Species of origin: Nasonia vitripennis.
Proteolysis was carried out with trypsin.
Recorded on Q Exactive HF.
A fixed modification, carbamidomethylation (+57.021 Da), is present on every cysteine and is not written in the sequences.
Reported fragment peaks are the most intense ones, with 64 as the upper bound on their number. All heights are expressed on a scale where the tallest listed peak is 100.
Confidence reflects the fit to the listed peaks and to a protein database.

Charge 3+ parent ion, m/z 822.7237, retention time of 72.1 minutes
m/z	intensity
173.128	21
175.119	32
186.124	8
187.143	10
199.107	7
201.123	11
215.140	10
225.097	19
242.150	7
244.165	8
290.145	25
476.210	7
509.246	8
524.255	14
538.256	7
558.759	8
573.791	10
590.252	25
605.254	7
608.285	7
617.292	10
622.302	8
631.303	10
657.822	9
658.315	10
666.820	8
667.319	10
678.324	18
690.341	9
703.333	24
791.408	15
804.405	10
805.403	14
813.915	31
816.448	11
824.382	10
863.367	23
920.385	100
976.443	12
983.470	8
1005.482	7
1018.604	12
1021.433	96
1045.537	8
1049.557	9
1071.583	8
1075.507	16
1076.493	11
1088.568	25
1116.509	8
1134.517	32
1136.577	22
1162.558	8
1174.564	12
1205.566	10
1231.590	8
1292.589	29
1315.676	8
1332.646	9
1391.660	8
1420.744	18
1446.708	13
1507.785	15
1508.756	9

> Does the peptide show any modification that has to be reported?
Nope.

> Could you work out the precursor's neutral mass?
Neutral mass = 3 × (m/z − 1.00728) = 2465.149 Da.

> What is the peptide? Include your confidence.
TPENYKNEVVSALTGCLNADDR
Assignment confidence: 99%
Alternative assignments: none found

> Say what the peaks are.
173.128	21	n/a
175.119	32	y1
186.124	8	n/a
187.143	10	int. LT-28
199.107	7	b2
201.123	11	n/a
215.140	10	int. LT
225.097	19	n/a
242.150	7	n/a
244.165	8	n/a
290.145	25	y2
476.210	7	y4
509.246	8	n/a
524.255	14	n/a
538.256	7	b9^2+
558.759	8	y10-18^2+
573.791	10	n/a
590.252	25	y5
605.254	7	b5
608.285	7	n/a
617.292	10	n/a
622.302	8	b11-18^2+
631.303	10	b11^2+
657.822	9	b12-18^2+
658.315	10	b12-17^2+
666.820	8	b12^2+
667.319	10	b12^2+ M+1
678.324	18	n/a
690.341	9	n/a
703.333	24	y6
791.408	15	n/a
804.405	10	n/a
805.403	14	n/a
813.915	31	n/a
816.448	11	n/a
824.382	10	n/a
863.367	23	y7
920.385	100	y8
976.443	12	b8
983.470	8	n/a
1005.482	7	n/a
1018.604	12	n/a
1021.433	96	y9
1045.537	8	n/a
1049.557	9	n/a
1071.583	8	n/a
1075.507	16	b9
1076.493	11	n/a
1088.568	25	n/a
1116.509	8	y10-18
1134.517	32	y10
1136.577	22	n/a
1162.558	8	n/a
1174.564	12	b10
1205.566	10	y11
1231.590	8	n/a
1292.589	29	y12
1315.676	8	n/a
1332.646	9	b12
1391.660	8	y13
1420.744	18	n/a
1446.708	13	n/a
1507.785	15	n/a
1508.756	9	n/a

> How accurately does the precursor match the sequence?
The m/z should be 822.7237 in theory, so the error is 0.0 ppm.

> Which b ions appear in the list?
b2, b5, b8, b9, b10, b11 and b12.

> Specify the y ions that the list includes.
y1, y2, y4, y5, y6, y7, y8, y9, y10, y11, y12 and y13.

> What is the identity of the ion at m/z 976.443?
What appears at m/z 976.443 is b8, namely the first 8 residues (TPENYKNE), charge 1+.